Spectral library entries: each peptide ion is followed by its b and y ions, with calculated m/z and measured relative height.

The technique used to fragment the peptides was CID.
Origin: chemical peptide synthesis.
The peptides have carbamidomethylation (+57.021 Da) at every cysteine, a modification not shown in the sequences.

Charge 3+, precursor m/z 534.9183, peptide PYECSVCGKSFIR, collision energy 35
175.12 4 y1
218.14 1 y3^2
261.12 12 b2
288.20 3 y2
325.70 2 y5^2
354.21 7 y6^2
390.17 7 b3
434.23 10 y7^2
435.27 9 y3
483.76 7 y8^2
522.30 49 y4
527.28 18 y9^2
541.23 2 b9^2
550.20 6 b4
584.74 7 b10^2
607.29 28 y10^2
637.23 6 b5
650.40 34 y5
671.82 81 y11^2
707.42 12 y6
714.82 5 b12^2
736.30 7 b6
753.35 100 y12^2
867.45 9 y7
896.33 1 b7
966.52 1 y8

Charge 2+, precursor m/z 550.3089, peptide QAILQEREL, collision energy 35
200.10 6 b2
313.19 29 b3
394.22 24 y6^2
417.25 53 y3
426.27 12 b4
450.76 18 y7^2
484.76 41 b8^2
674.35 100 y5
787.43 71 y6
839.47 6 b7
900.51 29 y7

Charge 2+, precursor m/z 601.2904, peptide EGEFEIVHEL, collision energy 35
261.14 3 y2
316.11 8 b3
398.20 100 y3
443.74 12 y7^2
463.18 5 b4
471.22 2 b8^2
497.27 88 y4
508.26 3 y8^2
535.74 23 b9^2
536.77 9 y9^2
592.22 28 b5
610.36 92 y5
705.31 12 b6
739.40 46 y6
804.38 19 b7
886.47 33 y7
941.44 6 b8
1015.51 3 y8
1070.48 3 b9

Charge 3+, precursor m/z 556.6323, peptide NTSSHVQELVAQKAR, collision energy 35
175.12 1 y1
187.63 3 y3^2
216.10 6 b2
246.16 2 y2
287.18 4 y5^2
336.71 4 y6^2
374.25 4 y3
393.25 8 y7^2
442.20 2 b8^2
457.77 2 y8^2
498.74 5 b9^2
502.31 9 y4
521.80 14 y9^2
527.22 2 b5
548.28 3 b10^2
571.34 6 y10^2
573.35 22 y5
639.87 14 y11^2
672.42 11 y6
683.38 30 y12^2
726.90 100 y13^2
747.39 2 b14^2
777.42 8 y14^2
785.50 2 y7
883.39 5 b8
914.54 1 y8
996.47 4 b9
1042.60 1 y9
1095.54 1 b10

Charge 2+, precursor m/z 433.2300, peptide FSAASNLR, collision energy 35
175.12 2 y1
235.11 43 b2
288.20 23 y2
306.14 6 b3
316.18 4 y6^2
359.70 4 y7^2
377.18 12 b4
402.25 7 y3
464.21 1 b5
489.28 38 y4
560.32 38 y5
631.35 100 y6
718.38 14 y7

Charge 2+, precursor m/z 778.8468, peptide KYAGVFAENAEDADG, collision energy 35
262.10 3 y3
292.17 3 b2
363.20 4 b3
377.13 4 y4
420.22 2 b4
433.72 1 b8^2
490.75 2 b9^2
506.17 5 y5
519.29 36 b5
526.26 2 b10^2
577.21 6 y6
590.79 3 b11^2
648.30 24 b12^2
666.36 28 b6
683.82 36 b13^2
691.25 14 y7
737.40 22 b7
741.33 100 b14^2
820.30 11 y8
866.44 18 b8
891.33 13 y9
980.48 10 b9
1038.40 25 y10
1051.52 13 b10
1137.47 1 y11
1180.56 13 b11
1194.49 6 y12
1265.53 4 y13
1295.59 8 b12
1366.63 3 b13

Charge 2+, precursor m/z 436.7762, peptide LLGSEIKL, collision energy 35
132.10 2 y1
227.18 29 b2
260.20 4 y2
284.20 2 b3
371.23 6 b4
373.28 5 y3
380.23 2 y7^2
500.27 3 b5
502.32 2 y4
589.36 3 y5
613.36 5 b6
646.38 100 y6
741.45 9 b7
759.46 6 y7

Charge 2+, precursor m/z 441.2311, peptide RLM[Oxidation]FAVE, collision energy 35
148.06 26 y1
247.13 14 y2
318.17 7 y3
367.70 20 b6^2
417.23 5 b3
465.23 5 y4
564.30 3 b4
635.33 26 b5
734.40 100 b6

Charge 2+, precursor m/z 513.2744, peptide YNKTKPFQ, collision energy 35
147.08 7 y1
278.11 42 b2
294.14 8 y2
366.71 15 b6^2
374.72 25 y6^2
391.20 67 y3
406.21 25 b3
431.74 60 y7^2
440.24 8 b7^2
507.26 23 b4
519.29 10 y4
620.34 100 y5
635.35 25 b5
732.40 5 b6
748.44 98 y6
862.48 12 y7
879.47 32 b7

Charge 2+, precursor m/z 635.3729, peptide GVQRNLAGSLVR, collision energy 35
274.19 5 y2
285.16 5 b3
334.70 2 b6^2
370.21 3 b7^2
387.27 4 y3
415.25 1 y8^2
441.26 11 b4
442.24 5 b9^2
474.30 9 y4
493.30 5 y9^2
498.78 3 b10^2
531.32 31 y5
548.32 13 b11^2
555.30 8 b5
557.33 9 y10^2
602.36 100 y6
606.86 8 y11^2
668.38 8 b6
715.45 19 y7
739.42 14 b7
796.44 9 b8
829.49 47 y8
883.47 16 b9
996.56 30 b10
1095.63 56 b11
1113.65 7 y10

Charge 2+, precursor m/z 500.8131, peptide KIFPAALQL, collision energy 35
242.19 33 b2
243.66 1 b4^2
260.16 20 y2
314.69 3 b6^2
371.24 52 b7^2
373.24 26 y3
389.25 95 b3
435.27 48 b8^2
444.28 8 y4
486.31 4 b4
515.32 3 y5
557.34 10 b5
612.37 100 y6
628.38 59 b6
741.47 53 b7
759.44 11 y7
869.52 37 b8

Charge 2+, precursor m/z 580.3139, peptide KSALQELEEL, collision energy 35
261.14 11 y2
390.19 10 y3
400.26 17 b4
450.25 10 b8^2
503.27 8 y4
514.77 100 b9^2
528.31 21 b5
632.31 15 y5
657.36 12 b6
760.37 10 y6
770.44 36 b7
873.46 3 y7
899.48 73 b8
1028.53 46 b9

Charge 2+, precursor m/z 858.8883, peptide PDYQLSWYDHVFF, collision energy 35
313.15 8 y2
376.15 8 b3
504.21 23 b4
549.28 7 y4
550.75 2 y8^2
607.29 2 y9^2
617.29 27 b5
653.28 56 b10^2
664.31 12 y5
671.32 4 y10^2
702.81 100 b11^2
704.33 18 b6
752.85 4 y11^2
776.35 83 b12^2
810.36 2 y12^2
827.37 36 y6
890.40 7 b7
1013.45 28 y7
1053.47 5 b8
1100.48 51 y8
1168.49 11 b9
1213.57 24 y9
1305.55 8 b10
1341.63 6 y10
1404.62 27 b11
1504.69 7 y11
1551.69 1 b12

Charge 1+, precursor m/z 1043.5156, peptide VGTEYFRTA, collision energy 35
347.20 2 y3
387.19 3 b4
494.27 6 y4
550.25 6 b5
657.34 100 y5
697.32 5 b6
786.38 8 y6
853.42 99 b7
887.43 8 y7
944.45 6 y8
954.47 46 b8